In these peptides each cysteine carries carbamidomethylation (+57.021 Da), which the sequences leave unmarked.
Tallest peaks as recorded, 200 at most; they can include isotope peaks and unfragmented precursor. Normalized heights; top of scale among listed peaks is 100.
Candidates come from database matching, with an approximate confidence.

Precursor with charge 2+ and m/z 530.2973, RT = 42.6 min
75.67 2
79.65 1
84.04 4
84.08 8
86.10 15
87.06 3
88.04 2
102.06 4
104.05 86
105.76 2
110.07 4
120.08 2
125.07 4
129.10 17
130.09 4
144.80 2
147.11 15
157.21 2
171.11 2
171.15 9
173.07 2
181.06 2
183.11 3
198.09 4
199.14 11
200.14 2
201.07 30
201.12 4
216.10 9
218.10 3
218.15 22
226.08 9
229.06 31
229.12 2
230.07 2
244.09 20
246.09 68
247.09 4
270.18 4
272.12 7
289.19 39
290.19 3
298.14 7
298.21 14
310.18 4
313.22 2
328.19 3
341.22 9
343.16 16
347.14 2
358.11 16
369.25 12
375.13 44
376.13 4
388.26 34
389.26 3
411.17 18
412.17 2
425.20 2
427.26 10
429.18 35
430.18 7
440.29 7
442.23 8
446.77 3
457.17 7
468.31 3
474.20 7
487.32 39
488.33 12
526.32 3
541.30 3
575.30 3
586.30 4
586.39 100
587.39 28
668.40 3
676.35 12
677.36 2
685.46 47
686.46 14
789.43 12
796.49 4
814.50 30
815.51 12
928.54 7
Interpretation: MNEVVVVAAK
Confidence in the match: firm
Modified residues: none
Theoretical neutral mass: 1058.5794 Da
Precursor mass error: +0.6 ppm
Residues the ladder does not order: none
Peaks accounted for: 84.04 = E-H2O immonium; 84.08 = K-NH3 immonium; 87.06 = N immonium; 102.06 = E immonium; 104.05 = M immonium; 129.10 = y1-H2O; 130.09 = y1-NH3; 147.11 = y1; 171.11 = int VA; 171.15 = int VV-CO; 199.14 = int VV; 200.14 = y2-H2O; 201.12 = y2-NH3; 216.10 = int NE-CO; 218.10 = a2; 218.15 = y2; 226.08 = int NE-H2O; 229.06 = b2-NH3; 229.12 = int EV; 230.07 = b2-NH3 iso1; 244.09 = int NE; 246.09 = b2; 247.09 = b2 iso1; 270.18 = int VVA; 289.19 = y3; 290.19 = y3 iso1; 298.21 = int VVV; 310.18 = int EVV-H2O; 328.19 = int EVV; 341.22 = int VVAA; 343.16 = int NEV; 347.14 = a3; 358.11 = b3-NH3; 369.25 = int VVVA; 375.13 = b3; 376.13 = b3 iso1; 388.26 = y4; 389.26 = y4 iso1; 427.26 = int EVVV; 442.23 = int NEVV; 457.17 = b4-NH3; 474.20 = b4; 487.32 = y5; 488.33 = y5 iso1; 586.39 = y6; 587.39 = y6 iso1; 685.46 = y7; 686.46 = y7 iso1; 796.49 = y8-H2O; 814.50 = y8; 815.51 = y8 iso1; 928.54 = y9

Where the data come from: The proteins underwent trypsin digestion.